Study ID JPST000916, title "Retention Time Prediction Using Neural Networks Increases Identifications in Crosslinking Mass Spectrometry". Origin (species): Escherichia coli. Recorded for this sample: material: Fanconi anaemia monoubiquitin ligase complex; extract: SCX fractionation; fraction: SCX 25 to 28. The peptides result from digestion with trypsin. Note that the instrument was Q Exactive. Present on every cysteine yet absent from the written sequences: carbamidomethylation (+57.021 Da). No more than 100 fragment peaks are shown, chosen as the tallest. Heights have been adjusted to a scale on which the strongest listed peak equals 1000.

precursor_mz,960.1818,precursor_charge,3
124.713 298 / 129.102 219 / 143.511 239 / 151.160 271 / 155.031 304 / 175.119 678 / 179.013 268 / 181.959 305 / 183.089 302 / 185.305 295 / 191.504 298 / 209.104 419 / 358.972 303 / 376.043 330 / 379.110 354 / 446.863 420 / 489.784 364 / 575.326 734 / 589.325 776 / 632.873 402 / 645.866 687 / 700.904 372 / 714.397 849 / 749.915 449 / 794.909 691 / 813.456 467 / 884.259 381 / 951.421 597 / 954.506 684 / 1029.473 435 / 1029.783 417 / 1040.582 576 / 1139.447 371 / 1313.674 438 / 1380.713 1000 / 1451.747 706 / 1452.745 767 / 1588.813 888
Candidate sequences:
* VRKQVSDGVAHIHASFNNTIVTITDR, fairly high, 90%
PTMs: none | Monoisotopic mass: 2877.5209 Da | Mass error: +0.9 ppm | Intensity explained: 53% | Backbone bonds with an ion: 7 of 25 | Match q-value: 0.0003 | From protein: Small ribosomal subunit protein uS11 (rpsK, P0A7S1) | Residues: 12-37 | Organism: Escherichia coli | Residues whose order the peaks leave open: V1-D7, G8-A10, S15-D25
Annotated peaks: 175.12 = y1; 209.10 = internal-AH; 589.33 = b11^2; 645.87 = b12^2; 714.40 = b13^2; 749.92 = b14^2; 794.91 = y14^2; 813.46 = b7; 954.51 = parent-NH3^3; 1040.58 = b10; 1380.71 = y12; 1451.75 = y13; 1452.75 = y13+i; 1588.81 = y14